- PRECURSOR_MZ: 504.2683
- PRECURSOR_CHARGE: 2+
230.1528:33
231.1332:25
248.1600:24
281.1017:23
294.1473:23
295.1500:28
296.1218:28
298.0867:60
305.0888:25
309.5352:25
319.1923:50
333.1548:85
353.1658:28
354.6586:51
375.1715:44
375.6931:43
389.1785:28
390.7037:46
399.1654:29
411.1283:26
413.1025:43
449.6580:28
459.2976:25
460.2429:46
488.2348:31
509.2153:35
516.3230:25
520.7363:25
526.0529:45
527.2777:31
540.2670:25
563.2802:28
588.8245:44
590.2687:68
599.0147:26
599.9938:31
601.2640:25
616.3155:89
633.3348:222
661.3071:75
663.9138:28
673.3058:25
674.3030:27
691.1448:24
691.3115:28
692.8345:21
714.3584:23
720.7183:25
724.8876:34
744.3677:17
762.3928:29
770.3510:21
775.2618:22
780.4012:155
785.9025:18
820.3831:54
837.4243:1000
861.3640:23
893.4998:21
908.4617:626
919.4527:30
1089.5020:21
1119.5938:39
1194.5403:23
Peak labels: 231.1332 is y2-17, 248.1600 is y2, 333.1548 is internal-GFQ, 390.7037 is y6^2, 633.3348 is y5, 762.3928 is y6-18, 780.4012 is y6, 837.4243 is y7, 908.4617 is y8
Plausible peptides:
* VAGFQWATK | secure, 99%
Elemental formula: C48H70N12O12
Mass error: -1.6 ppm
Intensity explained: 55%
Bond coverage: 5 of 8
Species: Mus musculus
Termini: one end was not made by the enzyme

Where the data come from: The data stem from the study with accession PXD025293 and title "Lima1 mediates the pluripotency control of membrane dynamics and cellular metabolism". Species: Mus musculus. Proximity-biotinylated lysates (1 mg) digested with LysC/trypsin; biotinylated peptides enriched with anti-biotin antibody beads; C18 Stage tips; nanoElute C18 90 min gradient; timsTOF Pro positive mode PASEF. Experimental condition: treatment: proximity-dependent biotinylation of Lima1 interactors; extract: anti-biotin antibody enrichment of biotinylated peptides. Peptides were generated by digestion with trypsin. Spectra from timsTOF Pro. The peak lists were processed by MaxQuant, which moves fragments of known charge to their 1+ m/z.